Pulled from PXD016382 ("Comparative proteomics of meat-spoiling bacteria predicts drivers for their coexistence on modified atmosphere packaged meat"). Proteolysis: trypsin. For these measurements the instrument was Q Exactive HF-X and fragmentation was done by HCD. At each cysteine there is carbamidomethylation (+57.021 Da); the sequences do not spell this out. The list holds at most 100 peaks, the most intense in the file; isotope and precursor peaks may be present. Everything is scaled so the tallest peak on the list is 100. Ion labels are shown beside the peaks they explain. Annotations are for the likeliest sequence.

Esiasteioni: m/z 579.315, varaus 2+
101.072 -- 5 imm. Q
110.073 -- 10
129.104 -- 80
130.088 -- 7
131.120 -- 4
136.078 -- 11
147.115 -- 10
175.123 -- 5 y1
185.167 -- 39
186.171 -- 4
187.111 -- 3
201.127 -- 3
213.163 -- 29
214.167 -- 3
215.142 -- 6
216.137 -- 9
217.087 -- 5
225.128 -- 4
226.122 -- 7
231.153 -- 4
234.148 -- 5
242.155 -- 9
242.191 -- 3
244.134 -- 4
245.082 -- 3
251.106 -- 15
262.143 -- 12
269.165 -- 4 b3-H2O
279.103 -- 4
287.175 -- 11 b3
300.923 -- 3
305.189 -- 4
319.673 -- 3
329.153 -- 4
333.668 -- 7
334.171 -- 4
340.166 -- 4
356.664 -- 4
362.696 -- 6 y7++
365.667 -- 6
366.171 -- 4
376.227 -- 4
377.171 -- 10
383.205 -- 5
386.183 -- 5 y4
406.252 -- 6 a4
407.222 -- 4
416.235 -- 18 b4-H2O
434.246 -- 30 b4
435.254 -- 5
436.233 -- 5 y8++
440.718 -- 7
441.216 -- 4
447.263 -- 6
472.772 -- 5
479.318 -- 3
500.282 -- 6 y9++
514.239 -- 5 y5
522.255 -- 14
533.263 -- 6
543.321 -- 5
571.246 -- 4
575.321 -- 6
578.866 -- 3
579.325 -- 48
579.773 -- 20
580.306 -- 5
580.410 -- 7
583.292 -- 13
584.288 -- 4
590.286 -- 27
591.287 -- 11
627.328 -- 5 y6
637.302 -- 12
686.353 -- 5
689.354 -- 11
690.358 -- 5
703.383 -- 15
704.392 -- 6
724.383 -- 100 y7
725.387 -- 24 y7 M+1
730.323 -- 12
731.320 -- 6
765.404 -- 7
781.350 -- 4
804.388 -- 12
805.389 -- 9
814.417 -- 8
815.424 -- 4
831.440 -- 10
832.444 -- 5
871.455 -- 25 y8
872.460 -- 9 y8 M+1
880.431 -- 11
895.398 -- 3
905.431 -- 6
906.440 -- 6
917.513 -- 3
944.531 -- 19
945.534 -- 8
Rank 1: ASKFPLQGN(-nh3)GR
P(correct): 65%
Also possible: ASKFPLQ(-nh3)GNGR, 10%
Same sequence; the site is what is uncertain.